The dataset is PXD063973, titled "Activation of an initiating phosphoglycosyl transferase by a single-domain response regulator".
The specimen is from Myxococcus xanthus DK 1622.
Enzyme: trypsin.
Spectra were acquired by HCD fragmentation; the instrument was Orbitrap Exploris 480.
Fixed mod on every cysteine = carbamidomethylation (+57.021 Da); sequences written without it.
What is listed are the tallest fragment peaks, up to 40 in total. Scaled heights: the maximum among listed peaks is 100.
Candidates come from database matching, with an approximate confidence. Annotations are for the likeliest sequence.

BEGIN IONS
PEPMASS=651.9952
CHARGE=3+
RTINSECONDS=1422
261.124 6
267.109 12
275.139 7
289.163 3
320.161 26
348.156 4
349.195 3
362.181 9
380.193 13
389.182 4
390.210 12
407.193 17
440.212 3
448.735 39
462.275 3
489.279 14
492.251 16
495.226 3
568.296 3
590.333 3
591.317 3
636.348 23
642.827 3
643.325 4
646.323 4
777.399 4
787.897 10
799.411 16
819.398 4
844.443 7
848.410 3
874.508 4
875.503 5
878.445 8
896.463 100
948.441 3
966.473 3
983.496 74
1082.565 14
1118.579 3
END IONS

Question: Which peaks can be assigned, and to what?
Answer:
349.195: y3+ +MAK
462.275: y4+ +L
591.317: y5+ +E
777.399: y6+ +W
878.445: y7+ +T
568.296: y9++ +EK
787.897: y13++
844.443: y14++ +I
267.109: b2+ +HE
380.193: b3+ +I
590.333: b5+ +PL
819.398: b7+ +ND
948.441: b8+ +E
362.181: b3-H2O+
646.323: parent-NH3+++

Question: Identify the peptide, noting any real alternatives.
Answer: HEIPLNDEKTWELMAK
Estimated confidence: confident
Another precursor seems to contribute: GYVSPYFVTNR/2 at m/z 651.83, with y2+ 289.163, b3+ 320.161, y3+ 390.210, b4+ 407.193, y4+ 489.279, y5+ 636.348, y6+ 799.411, y7+ 896.463, y8+ 983.496, y9+ 1082.565